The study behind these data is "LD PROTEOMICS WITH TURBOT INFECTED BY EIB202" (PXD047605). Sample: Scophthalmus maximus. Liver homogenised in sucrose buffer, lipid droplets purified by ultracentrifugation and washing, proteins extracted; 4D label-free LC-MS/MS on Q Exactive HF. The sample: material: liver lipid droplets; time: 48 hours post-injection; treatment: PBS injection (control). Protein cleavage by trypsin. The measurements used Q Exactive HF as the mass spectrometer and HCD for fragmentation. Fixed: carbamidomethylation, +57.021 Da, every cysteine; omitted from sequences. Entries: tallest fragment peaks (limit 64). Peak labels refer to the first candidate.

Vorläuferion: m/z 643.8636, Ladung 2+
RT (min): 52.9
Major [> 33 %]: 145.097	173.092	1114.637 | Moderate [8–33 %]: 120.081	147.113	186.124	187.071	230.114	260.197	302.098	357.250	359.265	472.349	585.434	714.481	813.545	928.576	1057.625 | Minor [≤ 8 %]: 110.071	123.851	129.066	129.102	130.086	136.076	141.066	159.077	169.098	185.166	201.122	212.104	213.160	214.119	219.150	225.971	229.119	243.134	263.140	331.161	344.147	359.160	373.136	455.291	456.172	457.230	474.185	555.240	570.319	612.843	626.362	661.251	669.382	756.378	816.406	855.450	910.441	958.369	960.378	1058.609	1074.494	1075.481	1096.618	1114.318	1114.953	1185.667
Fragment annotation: {"147.11": "y1", "260.20": "y2", "359.27": "y3", "472.35": "y4", "585.43": "y5", "714.48": "y6", "813.55": "y7", "928.58": "y8", "1057.63": "y9", "1114.64": "y10", "1185.67": "y11", "173.09": "b2", "230.11": "b3", "359.16": "b4", "474.19": "b5", "129.10": "y1-H2O", "130.09": "y1-NH3", "1096.62": "y10-H2O", "212.10": "b3-H2O", "456.17": "b5-H2O", "555.24": "b6-H2O", "145.10": "a2", "331.16": "a4", "129.07": "AG internal", "159.08": "GE-CO internal", "185.17": "LV-CO internal", "187.07": "GE internal", "201.12": "VE-CO internal", "213.16": "LV internal", "229.12": "VE internal", "243.13": "EL internal", "302.10": "GED internal", "344.15": "EDV internal", "373.14": "AGED internal", "457.23": "DVEL internal"}
Peptide: TAGEDVELLVLK, probability 99%
Chemical formula: C57H99N13O20
Precursor error: -0.2 ppm